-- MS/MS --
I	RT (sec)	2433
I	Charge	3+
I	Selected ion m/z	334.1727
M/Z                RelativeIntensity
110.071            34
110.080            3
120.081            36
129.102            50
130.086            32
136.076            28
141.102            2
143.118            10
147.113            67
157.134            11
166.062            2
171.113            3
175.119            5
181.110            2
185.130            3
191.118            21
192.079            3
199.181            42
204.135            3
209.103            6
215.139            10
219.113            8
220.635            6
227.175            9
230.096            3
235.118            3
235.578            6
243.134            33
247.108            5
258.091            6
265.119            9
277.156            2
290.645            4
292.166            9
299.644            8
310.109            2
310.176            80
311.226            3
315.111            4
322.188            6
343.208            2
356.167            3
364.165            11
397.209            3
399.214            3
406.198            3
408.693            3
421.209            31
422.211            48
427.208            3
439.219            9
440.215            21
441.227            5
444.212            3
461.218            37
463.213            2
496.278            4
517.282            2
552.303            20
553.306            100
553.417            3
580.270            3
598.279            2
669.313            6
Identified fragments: 147.11 [y1]; 204.14 [y2]; 364.17 [y3]; 461.22 [y4]; 598.28 [y5]; 299.64 [y5++]; 669.31 [y6]; 408.69 [y7++]; 444.21 [y8++]; 185.13 [b2]; 129.10 [y1-H2O]; 130.09 [y1-NH3]; 310.18 [b6-H2O++]; 157.13 [a2]; 315.11 [internal-PC[+57.0215]G]; 427.21 [internal-AFAH]; 110.07 [imm. H]; 120.08 [imm. F]
Candidate sequences:
* LAFAHPC[+57.0215]GK (99%)
Modifications: carbamidomethylation on C7
Elemental formula: C45H69N13O11S
Mass error: +0.2 ppm
Share of listed intensity explained: 43%
Backbone bonds with an ion: 8 of 8
Precursor neutral mass: 999.496 Da
Residues the ladder does not order: none

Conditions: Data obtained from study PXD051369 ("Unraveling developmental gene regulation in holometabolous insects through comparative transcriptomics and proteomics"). Sampled organism(s): Bombyx mori. Digestion of the proteins employed trypsin. The fragmentation method was HCD, and the measurements were made on Orbitrap Exploris 480.